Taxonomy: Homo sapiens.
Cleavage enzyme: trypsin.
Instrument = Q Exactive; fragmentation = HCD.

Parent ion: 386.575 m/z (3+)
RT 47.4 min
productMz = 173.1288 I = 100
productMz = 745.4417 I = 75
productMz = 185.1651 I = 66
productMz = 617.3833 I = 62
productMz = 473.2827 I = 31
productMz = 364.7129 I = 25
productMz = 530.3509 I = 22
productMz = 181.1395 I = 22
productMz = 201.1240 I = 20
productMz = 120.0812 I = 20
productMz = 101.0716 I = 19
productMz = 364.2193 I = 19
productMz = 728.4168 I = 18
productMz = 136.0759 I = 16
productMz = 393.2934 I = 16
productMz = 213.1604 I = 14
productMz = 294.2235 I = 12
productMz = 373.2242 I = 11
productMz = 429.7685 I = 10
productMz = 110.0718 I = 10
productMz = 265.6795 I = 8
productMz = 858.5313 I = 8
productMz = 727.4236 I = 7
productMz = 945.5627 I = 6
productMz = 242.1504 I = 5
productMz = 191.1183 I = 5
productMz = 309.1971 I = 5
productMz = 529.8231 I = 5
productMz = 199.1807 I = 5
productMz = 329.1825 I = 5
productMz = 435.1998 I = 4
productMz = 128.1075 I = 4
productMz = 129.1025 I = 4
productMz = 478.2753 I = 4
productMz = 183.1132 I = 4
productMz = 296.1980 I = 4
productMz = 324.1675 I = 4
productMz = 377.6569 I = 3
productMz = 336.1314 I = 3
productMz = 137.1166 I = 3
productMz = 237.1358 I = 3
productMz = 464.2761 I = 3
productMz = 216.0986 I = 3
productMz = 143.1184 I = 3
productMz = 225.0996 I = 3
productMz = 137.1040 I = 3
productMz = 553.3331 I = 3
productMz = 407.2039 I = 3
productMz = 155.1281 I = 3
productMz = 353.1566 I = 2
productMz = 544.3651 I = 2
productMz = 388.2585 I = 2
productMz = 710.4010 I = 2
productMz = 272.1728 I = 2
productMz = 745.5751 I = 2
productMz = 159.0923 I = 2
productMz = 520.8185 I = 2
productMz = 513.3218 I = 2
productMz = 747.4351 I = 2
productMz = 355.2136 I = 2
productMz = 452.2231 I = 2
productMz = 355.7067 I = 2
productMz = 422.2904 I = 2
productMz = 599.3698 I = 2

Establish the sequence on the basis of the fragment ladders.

From precursor m/z 386.575 and charge 3+, the neutral mass comes to 1156.703 Da.

y ions read from the C-terminal end; the starting point is water plus a proton (19.018):
y1 181.1395: +162.1217 = R(+6.02)
y2 294.2235: +113.0840 = L/I
y3 393.2934: +99.0699 = V
y4 530.3509: +137.0575 = H
y5 617.3833: +87.0324 = S
y6 745.4417: +128.0584 = Q
y7 858.5313: +113.0896 = L/I
y8 945.5627: +87.0314 = S
The gap from the last y ion to the whole peptide (MH+) is 212.15, which corresponds to a gap that may be L/I + V (this step gives no order)

From these steps alone: <212.15>SLQSHVLR[+6.0201]. L stands for leucine or isoleucine, which have the same mass.

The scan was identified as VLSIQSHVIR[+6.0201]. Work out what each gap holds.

Gap 212.15 -> VL (212.152)
The peptide's calculated mass is 1156.702 Da.

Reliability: 0.99
Marked peaks: {"Q immonium": 101.0716, "H immonium": 110.0718, "int(LS-CO)": 173.1288, "y1": 181.1395, "int(LS-H2O)": 183.1132, "a2": 185.1651, "int(LS)": 201.1240, "b2": 213.1604, "int(QS)": 216.0986, "int(SH)": 225.0996, "int(HV)": 237.1358, "int(IQ)": 242.1504, "y4 2+": 265.6795, "y2": 294.2235, "y5 2+": 309.1971, "int(SHV)": 324.1675, "int(SIQ)": 329.1825, "int(QSH)": 353.1566, "y6-H2O 2+": 364.2193, "y6-NH3 2+": 364.7129, "y6 2+": 373.2242, "y3": 393.2934, "y7 2+": 429.7685, "int(QSHV)": 452.2231, "y8-H2O 2+": 464.2761, "y8 2+": 473.2827, "y4-NH3": 513.3218, "y9-H2O 2+": 520.8185, "y9 2+": 529.8231, "y4": 530.3509, "y5-H2O": 599.3698, "y5": 617.3833, "y6-NH3": 728.4168, "y6": 745.4417, "y7": 858.5313, "y8": 945.5627}